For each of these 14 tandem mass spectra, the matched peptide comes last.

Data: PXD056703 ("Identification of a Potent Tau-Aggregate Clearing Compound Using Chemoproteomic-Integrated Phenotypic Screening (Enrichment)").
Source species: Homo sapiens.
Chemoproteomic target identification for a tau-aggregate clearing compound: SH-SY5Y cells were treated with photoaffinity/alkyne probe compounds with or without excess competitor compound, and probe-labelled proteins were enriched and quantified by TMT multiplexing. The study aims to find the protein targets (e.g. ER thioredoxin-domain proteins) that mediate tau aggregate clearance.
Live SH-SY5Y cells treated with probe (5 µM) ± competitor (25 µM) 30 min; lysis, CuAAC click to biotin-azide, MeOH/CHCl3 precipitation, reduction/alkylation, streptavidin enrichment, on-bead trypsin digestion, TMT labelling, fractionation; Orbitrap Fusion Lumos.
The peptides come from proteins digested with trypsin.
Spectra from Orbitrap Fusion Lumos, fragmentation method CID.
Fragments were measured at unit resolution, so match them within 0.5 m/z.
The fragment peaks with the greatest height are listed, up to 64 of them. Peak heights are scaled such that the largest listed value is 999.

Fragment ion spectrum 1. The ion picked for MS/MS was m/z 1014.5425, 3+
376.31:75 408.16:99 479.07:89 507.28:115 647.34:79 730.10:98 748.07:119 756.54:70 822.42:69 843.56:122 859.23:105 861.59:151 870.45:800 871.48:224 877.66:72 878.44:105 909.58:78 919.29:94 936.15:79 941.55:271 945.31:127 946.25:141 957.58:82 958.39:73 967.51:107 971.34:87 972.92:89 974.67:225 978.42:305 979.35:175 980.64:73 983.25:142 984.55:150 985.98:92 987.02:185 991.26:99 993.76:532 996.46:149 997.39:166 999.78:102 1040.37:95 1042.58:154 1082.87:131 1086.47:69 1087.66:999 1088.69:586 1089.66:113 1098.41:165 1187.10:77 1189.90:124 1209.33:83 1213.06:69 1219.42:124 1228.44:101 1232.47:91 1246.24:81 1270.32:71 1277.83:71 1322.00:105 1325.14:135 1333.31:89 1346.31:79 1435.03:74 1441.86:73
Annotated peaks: y7 = 870.45, y8 = 941.55, y9 = 1042.58, y17++ = 978.42, y23++ = 1322.00, y24+++ = 919.29, b6 = 861.59, b7 = 974.67, b8 = 1087.66, b5-H2O = 756.54, b6-H2O = 843.56, b7-NH3 = 957.58, y7 isotope = 871.48, b8 isotope = 1088.69
Best match: [TMT6plex]-GIFVQSLIPFYVATSM[Oxidation]TAPSNFLHR
Probability: 0.90
Modifications: a TMT 6/10/11-plex tag on the N-terminus and oxidation on M16; Formula: C139[13C]4H218N33[15N]O37S; Bonds covered: 8 of 24; From protein: Inactive hydroxysteroid dehydrogenase-like protein 1 (HSDL1, Q3SXM5); Measured neutral mass: 3040.606 Da; Order taken from the database: F3-S6, P9-M16, P19-R25

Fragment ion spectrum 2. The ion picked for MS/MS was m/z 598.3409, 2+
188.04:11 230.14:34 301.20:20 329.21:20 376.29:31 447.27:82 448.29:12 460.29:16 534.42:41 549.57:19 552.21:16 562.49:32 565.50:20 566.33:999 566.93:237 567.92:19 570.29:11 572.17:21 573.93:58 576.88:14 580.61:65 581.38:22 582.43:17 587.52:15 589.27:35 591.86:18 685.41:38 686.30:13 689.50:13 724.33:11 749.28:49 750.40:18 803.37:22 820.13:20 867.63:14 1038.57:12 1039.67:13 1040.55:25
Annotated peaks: y1 = 376.29, y2 = 447.27, y3 = 562.49, b5 = 749.28, b6 = 820.13, b6-NH3 = 803.37, parent-H2O++ = 589.27, y2 isotope = 448.29, b5 isotope = 750.40
Best match: [TMT6plex]-VASM[Oxidation]DAK[TMT6plex]
Probability: 0.90
Modifications: a TMT 6/10/11-plex tag on the N-terminus, oxidation on M4 and a TMT 6/10/11-plex tag on K7; Formula: C45[13C]8H92N10[15N]2O16S; Bonds covered: 3 of 6; From protein: NAC-alpha domain-containing protein 1 (NACAD, O15069); Measured neutral mass: 1194.667 Da; Order taken from the database: V1-M4

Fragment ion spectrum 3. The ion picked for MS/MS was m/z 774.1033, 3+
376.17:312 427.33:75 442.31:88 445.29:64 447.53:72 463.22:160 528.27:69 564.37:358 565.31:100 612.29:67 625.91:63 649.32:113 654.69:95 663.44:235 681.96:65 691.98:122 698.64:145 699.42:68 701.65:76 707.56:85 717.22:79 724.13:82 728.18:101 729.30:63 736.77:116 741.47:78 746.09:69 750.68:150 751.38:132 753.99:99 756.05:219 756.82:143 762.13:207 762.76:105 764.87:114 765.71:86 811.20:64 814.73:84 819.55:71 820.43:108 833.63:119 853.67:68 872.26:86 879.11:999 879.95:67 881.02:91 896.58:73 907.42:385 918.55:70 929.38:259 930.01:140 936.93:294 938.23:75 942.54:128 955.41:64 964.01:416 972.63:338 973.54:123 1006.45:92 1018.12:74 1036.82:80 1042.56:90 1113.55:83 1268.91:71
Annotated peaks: y1 = 376.17, y2 = 463.22, y3 = 564.37, y4 = 663.44, b2 = 442.31, b4 = 612.29, b10 = 1268.91, b12++ = 691.98, b15++ = 879.11, b16++ = 929.38, b17++ = 972.63, y2-H2O = 445.29, b10-H2O++ = 625.91, b14-H2O++ = 820.43, b17-H2O++ = 964.01, y3 isotope = 565.31
Best match: [TMT6plex]-VLGLSSSFTFGGFQVTSK[TMT6plex]
Probability: 0.90
Modifications: a TMT 6/10/11-plex tag on the N-terminus and a TMT 6/10/11-plex tag on K18; Formula: C102[13C]8H172N22[15N]2O30; Bonds covered: 8 of 17; From protein: Biotin--protein ligase (HLCS, P50747); Measured neutral mass: 2319.288 Da; Order taken from the database: V1-L2, G3-L4, S5-F10, F13-Q14

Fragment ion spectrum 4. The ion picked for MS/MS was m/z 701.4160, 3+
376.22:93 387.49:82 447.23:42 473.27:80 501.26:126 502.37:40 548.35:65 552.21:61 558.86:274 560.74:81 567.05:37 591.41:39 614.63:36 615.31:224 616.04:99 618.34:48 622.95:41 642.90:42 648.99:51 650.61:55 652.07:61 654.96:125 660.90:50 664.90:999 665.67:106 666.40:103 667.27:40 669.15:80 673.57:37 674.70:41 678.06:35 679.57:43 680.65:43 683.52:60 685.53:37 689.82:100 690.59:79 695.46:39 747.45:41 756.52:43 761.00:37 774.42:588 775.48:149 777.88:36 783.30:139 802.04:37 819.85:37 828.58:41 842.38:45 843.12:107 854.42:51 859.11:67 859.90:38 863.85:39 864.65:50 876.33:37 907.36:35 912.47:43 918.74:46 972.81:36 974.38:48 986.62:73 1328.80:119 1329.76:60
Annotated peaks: y1 = 376.22, y2 = 447.23, y3 = 548.35, y5 = 774.42, y7 = 986.62, b3++ = 387.49, b5++ = 501.26, b6++ = 558.86, b7++ = 615.31, b8 = 1328.80, b8++ = 664.90, b11++ = 828.58, y5 isotope = 775.48
Best match: [TMT6plex]-GK[TMT6plex]ELDDLVPETAK[TMT6plex]
Probability: 0.99
Modifications: a TMT 6/10/11-plex tag on the N-terminus, a TMT 6/10/11-plex tag on K2 and a TMT 6/10/11-plex tag on K13; Formula: C85[13C]12H163N18[15N]3O29; Bonds covered: 8 of 12; From protein: Isoform 2 of SWI/SNF complex subunit SMARCC2 (SMARCC2, Q8TAQ2-2); Measured neutral mass: 2101.226 Da; Order taken from the database: G1-E3, L4-D5, P9-E10

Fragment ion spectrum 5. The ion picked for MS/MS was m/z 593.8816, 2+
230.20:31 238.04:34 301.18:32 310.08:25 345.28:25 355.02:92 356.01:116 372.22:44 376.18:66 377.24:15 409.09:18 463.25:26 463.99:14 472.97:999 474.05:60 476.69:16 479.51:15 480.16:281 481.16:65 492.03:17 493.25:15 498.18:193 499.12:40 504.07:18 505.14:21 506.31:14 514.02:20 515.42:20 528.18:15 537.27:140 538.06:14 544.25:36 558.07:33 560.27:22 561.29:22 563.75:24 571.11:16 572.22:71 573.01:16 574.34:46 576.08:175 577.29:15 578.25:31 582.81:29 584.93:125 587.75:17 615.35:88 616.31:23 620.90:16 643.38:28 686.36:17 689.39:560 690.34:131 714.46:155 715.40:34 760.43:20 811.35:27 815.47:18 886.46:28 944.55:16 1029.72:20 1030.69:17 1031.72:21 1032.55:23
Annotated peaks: y1 = 376.18, y3 = 572.22, y4 = 643.38, y5 = 714.46, y7 = 886.46, b1 = 301.18, b2 = 372.22, b4 = 544.25, b5 = 615.35, b7 = 811.35, parent-H2O++ = 584.93, y1 isotope = 377.24, b5 isotope = 616.31, y5 isotope = 715.40
Best match: [TMT6plex]-AATAAVPK[TMT6plex]
Probability: 0.99
Modifications: a TMT 6/10/11-plex tag on the N-terminus and a TMT 6/10/11-plex tag on K8; Formula: C48[13C]8H97N11[15N]2O14; Bonds covered: 6 of 7; From protein: Kinesin-like protein KIF26A (KIF26A, Q9ULI4); Measured neutral mass: 1185.749 Da; Order taken from the database: V6-P7

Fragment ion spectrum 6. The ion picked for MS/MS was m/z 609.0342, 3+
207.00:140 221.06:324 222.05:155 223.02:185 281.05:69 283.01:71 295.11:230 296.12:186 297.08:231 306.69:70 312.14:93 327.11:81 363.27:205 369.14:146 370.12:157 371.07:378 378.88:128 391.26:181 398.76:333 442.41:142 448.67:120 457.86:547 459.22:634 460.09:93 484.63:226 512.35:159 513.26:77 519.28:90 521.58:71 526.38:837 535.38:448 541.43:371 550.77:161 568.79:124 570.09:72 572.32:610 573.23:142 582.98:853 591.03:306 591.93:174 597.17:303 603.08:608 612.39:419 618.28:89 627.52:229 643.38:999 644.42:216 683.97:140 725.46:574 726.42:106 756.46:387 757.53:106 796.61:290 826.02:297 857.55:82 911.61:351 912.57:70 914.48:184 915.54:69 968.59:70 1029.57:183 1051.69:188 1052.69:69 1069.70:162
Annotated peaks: y2 = 312.14, y3 = 459.22, y4 = 572.32, y5 = 643.38, y6 = 756.46, y6++ = 378.88, y7 = 857.55, y8 = 914.48, y8++ = 457.86, y9 = 1029.57, y10++ = 550.77, b2 = 442.41, b3 = 541.43, b4 = 612.39, b4++ = 306.69, b5 = 725.46, b6 = 796.61, b7 = 911.61, b8 = 968.59, b9 = 1069.70, b9++ = 535.38, b11++ = 627.52, b14++ = 826.02, y2-NH3 = 295.11, b9-H2O++ = 526.38, b10-H2O++ = 582.98, parent-H2O+++ = 603.08, y3 isotope = 460.09, y4 isotope = 573.23, y5 isotope = 644.42, b5 isotope = 726.42, b7 isotope = 912.57, y8 isotope = 915.54
Best match: [TMT6plex]-VLVALADGTLAIFHR
Probability: 0.99
Modifications: a TMT 6/10/11-plex tag on the N-terminus; Formula: C82[13C]4H142N21[15N]O21; Bonds covered: 13 of 14; Measured neutral mass: 1824.081 Da; Order taken from the database: V1-L2

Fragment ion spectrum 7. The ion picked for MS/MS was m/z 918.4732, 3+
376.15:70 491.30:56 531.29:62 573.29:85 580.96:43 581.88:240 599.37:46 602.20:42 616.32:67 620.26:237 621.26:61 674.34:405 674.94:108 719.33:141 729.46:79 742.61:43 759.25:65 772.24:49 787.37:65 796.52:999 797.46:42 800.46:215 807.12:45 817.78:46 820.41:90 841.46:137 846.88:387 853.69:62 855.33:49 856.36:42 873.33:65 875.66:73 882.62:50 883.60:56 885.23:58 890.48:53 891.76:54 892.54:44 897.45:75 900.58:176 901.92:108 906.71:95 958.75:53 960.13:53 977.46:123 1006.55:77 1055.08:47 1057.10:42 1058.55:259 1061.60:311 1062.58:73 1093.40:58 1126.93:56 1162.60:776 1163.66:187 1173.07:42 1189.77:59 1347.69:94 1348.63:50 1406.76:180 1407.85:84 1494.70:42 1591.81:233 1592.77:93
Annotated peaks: y1 = 376.15, y2 = 491.30, y3 = 620.26, y4 = 719.33, y5 = 820.41, y6 = 1006.55, y9 = 1347.69, y9++ = 674.34, y10 = 1494.70, y11 = 1591.81, y11++ = 796.52, y12++ = 846.88, y14++ = 977.46, b4 = 616.32, b5 = 729.46, b6 = 800.46, b8 = 1061.60, b9++ = 581.88, b11 = 1406.76, b19++ = 1189.77, y11-H2O++ = 787.37, b7-NH3 = 897.45, b17-H2O++ = 1058.55, b9 or y18++ = 1162.60, y3 isotope = 621.26, b8 isotope = 1062.58, y9 isotope = 1348.63, b11 isotope = 1407.85, y11 isotope = 1592.77
Best match: [TMT6plex]-SLADLANFTPFPDEWTVEDK[TMT6plex]
Probability: 0.99
Modifications: a TMT 6/10/11-plex tag on the N-terminus and a TMT 6/10/11-plex tag on K20; Formula: C121[13C]8H191N25[15N]2O39; Bonds covered: 13 of 19; From protein: REST corepressor 2 (RCOR2, Q8IZ40); Measured neutral mass: 2752.398 Da; Order taken from the database: S1-D4, N7-F8, P12-E14

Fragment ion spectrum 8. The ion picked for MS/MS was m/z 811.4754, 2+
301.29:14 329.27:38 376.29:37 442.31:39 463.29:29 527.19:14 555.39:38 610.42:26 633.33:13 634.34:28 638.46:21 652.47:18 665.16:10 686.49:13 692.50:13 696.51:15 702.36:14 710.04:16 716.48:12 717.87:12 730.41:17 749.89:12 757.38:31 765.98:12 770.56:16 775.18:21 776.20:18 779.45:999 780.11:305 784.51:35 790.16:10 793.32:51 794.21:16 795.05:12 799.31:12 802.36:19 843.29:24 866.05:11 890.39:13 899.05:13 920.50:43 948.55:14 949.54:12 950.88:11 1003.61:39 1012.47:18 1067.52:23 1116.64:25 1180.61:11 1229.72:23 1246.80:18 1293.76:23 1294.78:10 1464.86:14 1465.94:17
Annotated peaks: y1 = 376.29, y2 = 463.29, y3 = 610.42, y4 = 757.38, y5 = 920.50, y6 = 1067.52, y8 = 1293.76, b1 = 329.27, b2 = 442.31, b3 = 555.39, y8-H2O++ = 638.46, b8-NH3 = 1229.72, y8 isotope = 1294.78
Best match: [TMT6plex]-VLIM[Oxidation]YFFSK[TMT6plex]
Probability: 0.90
Modifications: a TMT 6/10/11-plex tag on the N-terminus, oxidation on M4 and a TMT 6/10/11-plex tag on K9; Formula: C74[13C]8H126N12[15N]2O17S; Bonds covered: 8 of 8; From protein: Nucleoporin NDC1 (NDC1, Q9BTX1); Measured neutral mass: 1620.936 Da; Order taken from the database: none

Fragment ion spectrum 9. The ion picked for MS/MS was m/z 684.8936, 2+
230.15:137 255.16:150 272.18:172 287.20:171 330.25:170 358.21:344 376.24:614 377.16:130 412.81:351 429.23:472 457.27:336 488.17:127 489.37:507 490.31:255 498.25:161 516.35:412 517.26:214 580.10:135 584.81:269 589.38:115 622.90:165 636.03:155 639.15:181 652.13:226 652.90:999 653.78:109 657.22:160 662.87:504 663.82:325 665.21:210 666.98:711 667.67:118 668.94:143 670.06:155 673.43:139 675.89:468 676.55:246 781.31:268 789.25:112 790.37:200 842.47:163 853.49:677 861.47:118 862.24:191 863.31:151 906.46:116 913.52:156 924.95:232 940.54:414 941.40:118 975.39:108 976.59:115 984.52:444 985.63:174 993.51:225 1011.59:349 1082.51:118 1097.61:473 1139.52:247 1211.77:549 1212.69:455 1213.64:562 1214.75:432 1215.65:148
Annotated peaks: y2 = 272.18, y8 = 853.49, y9 = 940.54, y10 = 1011.59, y11 = 1082.51, b1 = 287.20, b2 = 358.21, b3 = 429.23, b4 = 516.35, b7 = 842.47, b8 = 913.52, b9 = 984.52, b10 = 1097.61, y2-NH3 = 255.16, y10-H2O = 993.51, b4-H2O = 498.25, a2 = 330.25, parent-H2O++ = 675.89, y9 isotope = 941.40, b9 isotope = 985.63
Best match: [TMT6plex]-GAASPTQAALPR
Probability: 0.99
Modifications: a TMT 6/10/11-plex tag on the N-terminus; Formula: C56[13C]4H102N17[15N]O18; Bonds covered: 8 of 11; From protein: Ras-associating and dilute domain-containing protein (RADIL, Q96JH8); Measured neutral mass: 1367.773 Da; Order taken from the database: P5-Q7, P11-R12

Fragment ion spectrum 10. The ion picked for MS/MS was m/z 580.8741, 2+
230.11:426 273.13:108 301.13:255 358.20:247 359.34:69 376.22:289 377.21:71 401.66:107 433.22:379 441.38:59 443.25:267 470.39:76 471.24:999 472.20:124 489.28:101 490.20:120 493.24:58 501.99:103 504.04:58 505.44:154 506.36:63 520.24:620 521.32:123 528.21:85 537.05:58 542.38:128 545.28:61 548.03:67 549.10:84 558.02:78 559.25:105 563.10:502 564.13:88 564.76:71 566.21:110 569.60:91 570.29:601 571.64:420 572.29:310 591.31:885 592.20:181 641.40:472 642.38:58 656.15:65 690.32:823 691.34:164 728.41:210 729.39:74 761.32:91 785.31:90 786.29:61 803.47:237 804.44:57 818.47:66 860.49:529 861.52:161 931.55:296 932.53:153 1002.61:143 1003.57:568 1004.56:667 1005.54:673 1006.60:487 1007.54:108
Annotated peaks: y1 = 376.22, y2 = 433.22, y3 = 520.24, y4 = 591.31, y5 = 690.32, y6 = 803.47, y7 = 860.49, b1 = 301.13, b2 = 358.20, b3 = 471.24, b4 = 570.29, b5 = 641.40, b6 = 728.41, a1 = 273.13, a3 = 443.25, a4 = 542.38, parent-H2O++ = 571.64, b2 isotope = 359.34, y1 isotope = 377.21, b3 isotope = 472.20, y3 isotope = 521.32, y4 isotope = 592.20, b5 isotope = 642.38, y5 isotope = 691.34, b6 isotope = 729.39, y6 isotope = 804.44, y7 isotope = 861.52
Best match: [TMT6plex]-AGLVASGK[TMT6plex]
Probability: 0.99
Modifications: a TMT 6/10/11-plex tag on the N-terminus and a TMT 6/10/11-plex tag on K8; Formula: C46[13C]8H95N11[15N]2O14; Bonds covered: 7 of 7; From protein: G protein-regulated inducer of neurite outgrowth 1 (GPRIN1, Q7Z2K8); Measured neutral mass: 1159.734 Da; Order taken from the database: none

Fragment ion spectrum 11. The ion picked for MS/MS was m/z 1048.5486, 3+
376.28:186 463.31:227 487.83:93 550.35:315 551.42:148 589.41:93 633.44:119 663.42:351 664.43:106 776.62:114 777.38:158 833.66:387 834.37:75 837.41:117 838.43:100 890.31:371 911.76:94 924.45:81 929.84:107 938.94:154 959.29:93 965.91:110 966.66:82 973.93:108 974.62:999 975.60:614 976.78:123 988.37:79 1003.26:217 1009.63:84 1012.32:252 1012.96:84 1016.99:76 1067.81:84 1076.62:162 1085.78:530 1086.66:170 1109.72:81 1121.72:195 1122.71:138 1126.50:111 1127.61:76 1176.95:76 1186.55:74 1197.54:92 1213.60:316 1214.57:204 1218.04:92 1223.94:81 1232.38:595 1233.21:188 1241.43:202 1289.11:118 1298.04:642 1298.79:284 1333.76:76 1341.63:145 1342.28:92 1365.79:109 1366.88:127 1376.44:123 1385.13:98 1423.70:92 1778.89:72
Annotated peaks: y1 = 376.28, y2 = 463.31, y3 = 550.35, y4 = 663.42, y5 = 776.62, y7 = 974.62, y7++ = 487.83, y8 = 1121.72, y10 = 1365.79, y15++ = 965.91, y16++ = 1009.63, b3 = 589.41, b5 = 837.41, b6 = 924.45, b8 = 1126.50, b9 = 1213.60, b11 = 1423.70, b13++ = 833.66, b14 = 1778.89, b14++ = 890.31, b16++ = 1012.32, b17++ = 1085.78, b20++ = 1241.43, b21++ = 1298.04, b22++ = 1341.63, y22-H2O++ = 1333.76, b17-H2O++ = 1076.62, b20-H2O++ = 1232.38, y3 isotope = 551.42, y4 isotope = 664.43, y7 isotope = 975.60, y8 isotope = 1122.71, b8 isotope = 1127.61, b9 isotope = 1214.57
Best match: [TMT6plex]-ETETFSDSSPIEIIDEFPTLISSK[TMT6plex]
Probability: 0.99
Modifications: a TMT 6/10/11-plex tag on the N-terminus and a TMT 6/10/11-plex tag on K24; Formula: C135[13C]8H225N27[15N]2O49; Bonds covered: 15 of 23; From protein: Reticulon-4 (RTN4, Q9NQC3); Measured neutral mass: 3142.624 Da; Order taken from the database: E1-E3, T4-F5, D7-S8, P10-I11, E12-I13, D15-E16, P18-T19

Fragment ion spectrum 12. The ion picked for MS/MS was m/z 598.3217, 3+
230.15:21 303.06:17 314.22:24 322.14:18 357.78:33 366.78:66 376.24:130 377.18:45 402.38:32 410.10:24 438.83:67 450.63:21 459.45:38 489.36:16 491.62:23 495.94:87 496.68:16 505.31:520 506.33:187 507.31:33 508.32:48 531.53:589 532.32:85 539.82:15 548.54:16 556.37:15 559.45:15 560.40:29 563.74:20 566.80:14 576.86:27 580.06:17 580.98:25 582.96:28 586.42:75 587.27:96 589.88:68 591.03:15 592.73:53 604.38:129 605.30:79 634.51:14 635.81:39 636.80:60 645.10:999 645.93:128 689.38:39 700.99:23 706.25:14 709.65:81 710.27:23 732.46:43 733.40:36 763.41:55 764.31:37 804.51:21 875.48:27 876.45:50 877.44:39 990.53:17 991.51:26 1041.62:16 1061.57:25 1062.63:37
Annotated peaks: y1 = 376.24, y3 = 604.38, y4 = 732.46, y4++ = 366.78, y5++ = 402.38, y6++ = 459.45, b4 = 763.41, b5 = 876.45, b5++ = 438.83, b6 = 990.53, b6++ = 495.94, b7 = 1061.57, b7++ = 531.53, b10++ = 709.65, y3-NH3 = 587.27, y2 or b2 = 505.31, y9++ or b9++ = 645.10
Best match: [TMT6plex]-M[Oxidation]QEELNAQVEK[TMT6plex]
Probability: 0.99
Modifications: a TMT 6/10/11-plex tag on the N-terminus, oxidation on M1 and a TMT 6/10/11-plex tag on K11; Formula: C70[13C]8H131N17[15N]2O26S; Bonds covered: 6 of 10; From protein: Selenoprotein S (SELENOS, Q9BQE4); Measured neutral mass: 1791.943 Da; Order taken from the database: M1-E4, V9-E10

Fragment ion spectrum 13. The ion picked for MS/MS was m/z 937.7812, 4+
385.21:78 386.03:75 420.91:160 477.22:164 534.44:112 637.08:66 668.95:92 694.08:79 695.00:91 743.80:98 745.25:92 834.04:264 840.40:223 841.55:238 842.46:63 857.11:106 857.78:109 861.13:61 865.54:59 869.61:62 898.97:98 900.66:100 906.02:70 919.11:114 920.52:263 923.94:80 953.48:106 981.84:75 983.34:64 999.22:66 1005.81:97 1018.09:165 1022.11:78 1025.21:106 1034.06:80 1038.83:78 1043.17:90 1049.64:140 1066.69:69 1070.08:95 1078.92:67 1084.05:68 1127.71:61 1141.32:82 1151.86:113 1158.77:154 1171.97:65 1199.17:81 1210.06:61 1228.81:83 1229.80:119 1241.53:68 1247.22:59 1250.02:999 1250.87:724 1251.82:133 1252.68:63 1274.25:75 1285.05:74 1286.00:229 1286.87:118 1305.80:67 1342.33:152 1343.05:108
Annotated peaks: y12++ = 841.55, y13++ = 898.97, y18++ = 1151.86, y20++ = 1250.02, y21++ = 1285.05, b7 = 840.40, b8 = 953.48, b9 = 1066.69, b17-H2O++ = 923.94, b19-H2O++ = 1025.21, b9-NH3 or y27-H2O+++ = 1049.64
Best match: [TMT6plex]-GPVTNAAILLAPVSMLSSDFRPSLPLPHFNK[TMT6plex]
Probability: 0.90
Modifications: a TMT 6/10/11-plex tag on the N-terminus and a TMT 6/10/11-plex tag on K31; Formula: C167[13C]8H281N41[15N]2O45S; Bonds covered: 8 of 30; From protein: WD repeat-containing protein 18 (WDR18, Q9BV38); Measured neutral mass: 3747.096 Da; Order taken from the database: G1-A7, P12-V13, S14-S18, F20-K31

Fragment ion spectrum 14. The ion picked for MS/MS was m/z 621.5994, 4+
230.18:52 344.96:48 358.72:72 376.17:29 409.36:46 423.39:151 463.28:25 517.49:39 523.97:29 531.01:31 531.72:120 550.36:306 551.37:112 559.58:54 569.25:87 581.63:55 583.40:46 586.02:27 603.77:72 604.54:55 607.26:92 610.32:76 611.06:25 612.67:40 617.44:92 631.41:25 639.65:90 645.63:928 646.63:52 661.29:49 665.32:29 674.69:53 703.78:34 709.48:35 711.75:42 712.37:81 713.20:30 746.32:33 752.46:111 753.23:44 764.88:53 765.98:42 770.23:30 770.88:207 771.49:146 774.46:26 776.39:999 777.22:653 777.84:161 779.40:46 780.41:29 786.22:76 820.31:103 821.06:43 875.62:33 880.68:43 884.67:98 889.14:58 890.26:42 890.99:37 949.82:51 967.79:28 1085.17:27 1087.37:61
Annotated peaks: y1 = 376.17, y2 = 463.28, y3 = 550.36, y4 = 665.32, y5 = 779.40, y9++ = 712.37, y10++ = 776.39, y11++ = 820.31, y12++ = 884.67, b3++ = 423.39, b5++ = 531.72, b10+++ = 607.26, b11+++ = 645.63, b9+++ or y6++ = 569.25, y3 isotope = 551.37, y5 isotope = 780.41
Best match: [TMT6plex]-K[TMT6plex]EESETANK[TMT6plex]NDSSK[TMT6plex]
Probability: 0.99
Modifications: a TMT 6/10/11-plex tag on the N-terminus, a TMT 6/10/11-plex tag on K1, a TMT 6/10/11-plex tag on K9 and a TMT 6/10/11-plex tag on K14; Formula: C93[13C]16H183N23[15N]4O37; Bonds covered: 9 of 13; From protein: DNA topoisomerase 2-beta (TOP2B, Q02880); Measured neutral mass: 2482.368 Da; Order taken from the database: K1-E2, T6-K9